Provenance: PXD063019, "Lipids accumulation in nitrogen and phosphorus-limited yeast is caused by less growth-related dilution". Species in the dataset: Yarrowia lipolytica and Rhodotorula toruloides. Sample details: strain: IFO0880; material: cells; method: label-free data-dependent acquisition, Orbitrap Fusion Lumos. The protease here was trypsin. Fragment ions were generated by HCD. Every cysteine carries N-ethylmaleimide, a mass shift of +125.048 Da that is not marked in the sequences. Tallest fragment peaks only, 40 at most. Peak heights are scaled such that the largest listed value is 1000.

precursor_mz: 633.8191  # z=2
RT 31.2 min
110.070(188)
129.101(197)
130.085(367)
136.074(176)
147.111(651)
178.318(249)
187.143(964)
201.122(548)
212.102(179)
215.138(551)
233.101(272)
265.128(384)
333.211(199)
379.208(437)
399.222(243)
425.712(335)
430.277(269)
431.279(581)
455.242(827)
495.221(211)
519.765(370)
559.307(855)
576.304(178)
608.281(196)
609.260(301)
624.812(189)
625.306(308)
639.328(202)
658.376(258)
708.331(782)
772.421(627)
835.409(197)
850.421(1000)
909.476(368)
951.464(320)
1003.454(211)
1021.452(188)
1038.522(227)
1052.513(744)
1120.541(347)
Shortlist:
* DIEHNVPESVK: very high
Modifications: none | Chemical formula: C54H87N15O20 | Calculated monoisotopic mass: 1265.6252 Da | Intensity explained: 53%
Peak labels:
ion	m/z
y1+	147.11
y3+	333.21
y5+	559.31
y6+	658.38
y7+	772.42
y8+	909.48
y8++	455.24
y9+	1038.52
y9++	519.77
y10++	576.30
b4+	495.22
b5+	609.26
b6+	708.33
b9+	1021.45
b10+	1120.54
y1-H2O+	129.10
y1-NH3+	130.09
b9-H2O+	1003.45
a2+	201.12
precursor-H2O++	624.81
precursor-NH3++	625.31
immonium H	110.07